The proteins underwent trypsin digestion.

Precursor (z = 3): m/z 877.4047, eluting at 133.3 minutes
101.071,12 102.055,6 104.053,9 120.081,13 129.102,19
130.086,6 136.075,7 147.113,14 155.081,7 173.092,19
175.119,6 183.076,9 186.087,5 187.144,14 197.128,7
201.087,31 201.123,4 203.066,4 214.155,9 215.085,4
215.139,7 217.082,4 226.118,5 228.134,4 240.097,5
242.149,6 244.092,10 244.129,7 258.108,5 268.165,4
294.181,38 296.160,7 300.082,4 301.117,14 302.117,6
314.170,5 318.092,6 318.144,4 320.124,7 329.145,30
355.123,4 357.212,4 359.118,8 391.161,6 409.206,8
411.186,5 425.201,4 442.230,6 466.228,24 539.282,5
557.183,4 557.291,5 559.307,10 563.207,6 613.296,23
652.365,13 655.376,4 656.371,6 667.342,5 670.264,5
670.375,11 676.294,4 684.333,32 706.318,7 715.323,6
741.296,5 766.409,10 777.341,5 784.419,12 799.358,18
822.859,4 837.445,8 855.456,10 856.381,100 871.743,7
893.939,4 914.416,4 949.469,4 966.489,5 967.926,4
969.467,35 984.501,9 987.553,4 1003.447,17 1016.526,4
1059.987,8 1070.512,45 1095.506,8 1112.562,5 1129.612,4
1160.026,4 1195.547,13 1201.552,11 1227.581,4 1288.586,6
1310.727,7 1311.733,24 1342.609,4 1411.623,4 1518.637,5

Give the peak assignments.
147.113 (y1 +K) | 294.181 (y2 +F) | 409.206 (y3 +D) | 466.228 (y4 +G) | 613.296 (y5 +F) | 684.333 (y6 +A) | 799.358 (y7 +D) | 856.381 (y8 +G) | 969.467 (y9 +L) | 1070.512 (y10 +T) | 1201.552 (y11 +M) | 1288.586 (y12 +S) | 1518.637 (y14 +DD) | 201.087 (b2 +EA) | 314.170 (b3 +L) | 557.291 (b5 +DK) | 670.375 (b6 +L) | 784.419 (b7 +N) | 855.456 (b8 +A) | 984.501 (b9 +E) | 1112.562 (b10 +Q) | 1227.581 (b11 +D) | 1342.609 (b12 +D) | 715.323 (b13^2+ +S) | 129.102 (y1-18) | 130.086 (y1-17) | 183.076 (b2-18) | 296.160 (b3-18) | 411.186 (b4-18) | 539.282 (b5-18) | 652.365 (b6-18) | 766.409 (b7-18) | 837.445 (b8-18) | 966.489 (b9-18) | 1411.623 (b13-18) | 706.318 (b13-18^2+) | 822.859 (b15-17^2+) | 102.055 (a1) | 173.092 (a2) | 186.087 (internal-NA) | 187.144 (internal-TL-28) | 197.128 (internal-TL-18) | 203.066 (internal-DS) | 215.139 (internal-TL) | 228.134 (internal-LN) | 240.097 (internal-EQ-18) | 244.092 (internal-QD) | 244.129 (internal-DK) | 258.108 (internal-EQ) | 300.082 (internal-DDS-18) | 302.117 (internal-SMT-18) | 318.092 (internal-DDS) | 320.124 (internal-SMT) | 329.145 (internal-AEQ) | 357.212 (internal-LDK) | 359.118 (internal-QDD) | 391.161 (internal-GDAF) | 101.071 (immonium Q) | 104.053 (immonium M) | 120.081 (immonium F)

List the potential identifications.
EALDKLNAEQDDSMTLGDAFGDFK (confidence 0.99)

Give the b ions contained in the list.
b2, b3, b5, b6, b7, b8, b9, b10, b11, b12 and b13.

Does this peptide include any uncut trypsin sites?
Cleavage was missed after K5, for a total of 1.

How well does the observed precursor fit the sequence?
Error in ppm: +2.6 (calculated m/z 877.4024).

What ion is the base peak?
The ion observed at m/z 856.381 is y8. It represents the last 8 residues (GDAFGDFK), charge 1+.